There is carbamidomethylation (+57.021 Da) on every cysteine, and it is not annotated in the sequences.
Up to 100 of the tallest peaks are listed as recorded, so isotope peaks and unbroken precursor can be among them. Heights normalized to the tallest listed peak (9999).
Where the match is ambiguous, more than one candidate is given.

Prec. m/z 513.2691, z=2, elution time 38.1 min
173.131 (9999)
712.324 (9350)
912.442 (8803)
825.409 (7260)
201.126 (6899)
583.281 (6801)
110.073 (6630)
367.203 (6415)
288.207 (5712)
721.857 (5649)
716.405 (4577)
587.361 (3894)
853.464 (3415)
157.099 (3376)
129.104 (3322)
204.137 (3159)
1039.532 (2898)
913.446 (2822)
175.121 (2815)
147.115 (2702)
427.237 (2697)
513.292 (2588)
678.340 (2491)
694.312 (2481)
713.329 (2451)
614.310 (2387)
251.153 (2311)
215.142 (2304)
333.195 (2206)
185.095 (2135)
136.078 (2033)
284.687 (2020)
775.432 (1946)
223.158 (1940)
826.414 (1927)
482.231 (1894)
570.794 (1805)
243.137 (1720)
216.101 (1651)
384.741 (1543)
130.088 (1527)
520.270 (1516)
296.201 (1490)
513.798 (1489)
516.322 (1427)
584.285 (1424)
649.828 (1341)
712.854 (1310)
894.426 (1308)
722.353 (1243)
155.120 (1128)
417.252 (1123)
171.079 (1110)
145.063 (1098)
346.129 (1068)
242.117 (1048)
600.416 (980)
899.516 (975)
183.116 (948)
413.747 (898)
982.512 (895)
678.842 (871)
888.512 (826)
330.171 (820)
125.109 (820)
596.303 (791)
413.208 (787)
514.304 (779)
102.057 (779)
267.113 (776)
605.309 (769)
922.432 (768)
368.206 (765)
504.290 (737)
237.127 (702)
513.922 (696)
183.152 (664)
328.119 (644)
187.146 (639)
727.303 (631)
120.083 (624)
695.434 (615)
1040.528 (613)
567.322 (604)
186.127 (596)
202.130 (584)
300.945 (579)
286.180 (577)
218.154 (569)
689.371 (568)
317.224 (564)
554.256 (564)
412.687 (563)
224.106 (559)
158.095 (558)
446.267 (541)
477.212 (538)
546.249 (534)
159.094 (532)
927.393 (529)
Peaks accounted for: 102.057 = imm(E); 129.104 = y1-H2O; 130.088 = y1-NH3; 136.078 = imm(Y); 147.115 = y1; 173.131 = a2; 183.116 = b2-H2O; 186.127 = y2-H2O; 201.126 = b2; 202.130 = b2+i; 204.137 = y2; 296.201 = b3-H2O; 328.119 = internal ETD-H2O; 330.171 = internal SIE; 346.129 = internal ETD; 367.203 = y3; 368.206 = y3+i; 413.208 = y7^2; 482.231 = y4; 583.281 = y5; 584.285 = y5+i; 694.312 = y6-H2O; 712.324 = y6; 713.329 = y6+i; 825.409 = y7; 826.414 = y7+i; 894.426 = y8-H2O; 912.442 = y8; 913.446 = y8+i
Best candidate: LSIETDYGK (prob. 0.99)
PTMs: none | Monoisotopic mass: 1024.5077 Da | Matched intensity: 46% | Cleavages seen: 8 of 8 | Source protein: Cellulose synthase (CKN69_04575, A0A7Z8CZB3) | Position in protein: 569-577 | Order taken from the database: none

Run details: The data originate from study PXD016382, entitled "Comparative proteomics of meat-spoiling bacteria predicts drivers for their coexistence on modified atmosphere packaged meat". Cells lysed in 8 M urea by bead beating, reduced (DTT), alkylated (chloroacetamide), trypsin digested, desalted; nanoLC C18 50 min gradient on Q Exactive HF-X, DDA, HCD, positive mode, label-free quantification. Conditions of this sample: material: bacterial cells; medium: meat simulation medium; time: exponential growth phase. Digest: trypsin. Which instrument and fragmentation? Q Exactive HF-X and HCD.